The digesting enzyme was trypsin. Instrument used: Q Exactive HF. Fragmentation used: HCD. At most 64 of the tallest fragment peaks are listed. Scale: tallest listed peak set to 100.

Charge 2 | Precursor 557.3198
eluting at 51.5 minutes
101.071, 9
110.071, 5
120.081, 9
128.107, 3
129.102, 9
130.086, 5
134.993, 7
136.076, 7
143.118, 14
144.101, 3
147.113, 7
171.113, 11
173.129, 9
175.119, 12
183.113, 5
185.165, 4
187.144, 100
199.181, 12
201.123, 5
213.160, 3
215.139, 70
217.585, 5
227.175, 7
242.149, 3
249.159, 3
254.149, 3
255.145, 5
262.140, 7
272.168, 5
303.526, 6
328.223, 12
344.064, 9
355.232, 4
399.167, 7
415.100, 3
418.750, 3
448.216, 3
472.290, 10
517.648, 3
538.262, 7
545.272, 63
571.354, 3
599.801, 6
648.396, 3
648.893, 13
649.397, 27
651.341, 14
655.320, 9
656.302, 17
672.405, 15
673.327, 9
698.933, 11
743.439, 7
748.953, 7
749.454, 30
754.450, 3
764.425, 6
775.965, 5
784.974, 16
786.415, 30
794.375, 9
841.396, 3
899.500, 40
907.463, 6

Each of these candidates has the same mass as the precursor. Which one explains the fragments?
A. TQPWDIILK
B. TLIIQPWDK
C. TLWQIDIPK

Selected: B, TLIIQPWDK.

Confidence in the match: near certain, 99%
Peak labels:
147.113 → y1
262.140 → y2
448.216 → y3
545.272 → y4
673.327 → y5
786.415 → y6
899.500 → y7
215.139 → b2
328.223 → b3
129.102 → y1-18
130.086 → y1-17
655.320 → y5-18
656.302 → y5-17
649.397 → b6-17
187.144 → a2
199.181 → internal LI-28
227.175 → internal LI
242.149 → internal IQ
355.232 → internal IIQ
399.167 → internal PWD
101.071 → imm. Q